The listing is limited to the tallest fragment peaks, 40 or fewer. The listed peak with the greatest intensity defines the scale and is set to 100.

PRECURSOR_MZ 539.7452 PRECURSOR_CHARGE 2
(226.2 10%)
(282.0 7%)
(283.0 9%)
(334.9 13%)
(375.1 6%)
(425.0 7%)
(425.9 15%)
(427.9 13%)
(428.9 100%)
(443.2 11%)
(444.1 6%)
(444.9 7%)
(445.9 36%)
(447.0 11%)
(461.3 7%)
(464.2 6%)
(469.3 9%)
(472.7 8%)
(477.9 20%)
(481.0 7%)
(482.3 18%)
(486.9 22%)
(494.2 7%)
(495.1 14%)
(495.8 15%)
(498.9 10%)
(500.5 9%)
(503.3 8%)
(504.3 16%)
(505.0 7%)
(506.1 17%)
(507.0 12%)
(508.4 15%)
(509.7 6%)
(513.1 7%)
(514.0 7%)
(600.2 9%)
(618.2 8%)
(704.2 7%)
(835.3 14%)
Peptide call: DKMKDQENA, high, 99%
Molecular formula: C42H71N13O18S
Calculated mass: 1077.4761 Da
Bond coverage: 5 of 8
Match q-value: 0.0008
From protein: ATP-dependent RNA helicase dbp9 (dbp9, O60080)
Position in protein: 349-357
Species: Schizosaccharomyces pombe
Precursor neutral mass: 1077.476 Da
Residues the ladder does not order: Q6-A9
Explained peaks: 226.2 (b(2)-H2O), 375.1 (b(3)), 443.2 (y(4)-H2O), 461.3 (y(4)), 482.3 (y(8)²⁺), 503.3 (b(4)), 600.2 (b(5)-H2O), 618.2 (b(5)), 704.2 (y(6)), 835.3 (y(7))

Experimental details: Species of origin: Schizosaccharomyces pombe OY26. Sample details: strain: oy26; material: whole cell lysate; extract: in-gel digest with AspN. Digest: Asp-N. Spectra from LTQ Orbitrap Elite, fragmentation method CID. Fragment masses are of low resolution, good to about 0.5 m/z.